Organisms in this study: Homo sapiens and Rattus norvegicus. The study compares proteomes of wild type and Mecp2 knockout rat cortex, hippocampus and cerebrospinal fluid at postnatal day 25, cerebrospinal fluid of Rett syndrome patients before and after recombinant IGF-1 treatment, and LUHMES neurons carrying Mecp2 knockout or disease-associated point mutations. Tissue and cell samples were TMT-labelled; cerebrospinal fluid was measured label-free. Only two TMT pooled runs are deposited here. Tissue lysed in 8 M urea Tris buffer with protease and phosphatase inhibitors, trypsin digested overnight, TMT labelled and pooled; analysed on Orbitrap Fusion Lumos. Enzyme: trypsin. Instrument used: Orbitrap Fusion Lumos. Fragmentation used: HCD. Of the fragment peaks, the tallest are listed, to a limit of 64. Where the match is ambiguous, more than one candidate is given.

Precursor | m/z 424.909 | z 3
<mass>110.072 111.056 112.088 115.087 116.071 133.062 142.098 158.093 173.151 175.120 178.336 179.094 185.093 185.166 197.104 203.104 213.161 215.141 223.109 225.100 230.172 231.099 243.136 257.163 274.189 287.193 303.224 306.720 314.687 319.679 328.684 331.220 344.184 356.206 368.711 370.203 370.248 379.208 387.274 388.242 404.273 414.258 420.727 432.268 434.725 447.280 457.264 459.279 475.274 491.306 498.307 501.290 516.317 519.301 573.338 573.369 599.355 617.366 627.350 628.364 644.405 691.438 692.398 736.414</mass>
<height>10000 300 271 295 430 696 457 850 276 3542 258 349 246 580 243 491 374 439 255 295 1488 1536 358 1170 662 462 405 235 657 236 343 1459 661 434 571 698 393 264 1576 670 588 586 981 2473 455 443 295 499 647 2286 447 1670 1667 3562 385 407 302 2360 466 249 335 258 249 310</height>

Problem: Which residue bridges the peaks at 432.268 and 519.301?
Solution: Gap: 87.033 | Match: serine (S) | Residue mass: 87.032

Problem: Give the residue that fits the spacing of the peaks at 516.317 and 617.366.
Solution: The spacing of 101.049 matches threonine (T), whose residue mass is 101.048.

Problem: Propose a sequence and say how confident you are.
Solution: [TMT6plex]-TTSHTELVR
Estimated confidence: 99%

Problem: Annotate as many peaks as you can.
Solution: immonium H (110.072); b3 (519.301); y1 (175.120); b2 (432.268); y5 (617.366); a3 (491.306); b3-H2O (501.290); y4 (516.317); y3 (387.274); int. TE (231.099); cleaved tag (230.172); b1 (331.220); y2-NH3 (257.163); y1-NH3 (158.093); b5-H2O^2+ (370.203); y2 (274.189); int. TEL (344.184); a2 (404.273); b2-H2O (414.258); int. LV-CO (185.166); y6-H2O^2+ (368.711); int. TE-CO (203.104); b6-H2O^2+ (434.725); y4-H2O (498.307); int. EL-CO (215.141); a1 (303.224); y3-NH3 (370.248); int. LV (213.161); int. EL (243.136); b4^2+ (328.684); y6-H2O (736.414); y5-H2O (599.355); int. SH (225.100); immonium R-NH3 (112.088); b5^2+ (379.208); int. SH-CO (197.104); b4-H2O^2+ (319.679)

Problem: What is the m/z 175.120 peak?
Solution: Ion y1 is the peak at m/z 175.120: the last residue (R), charge 1+.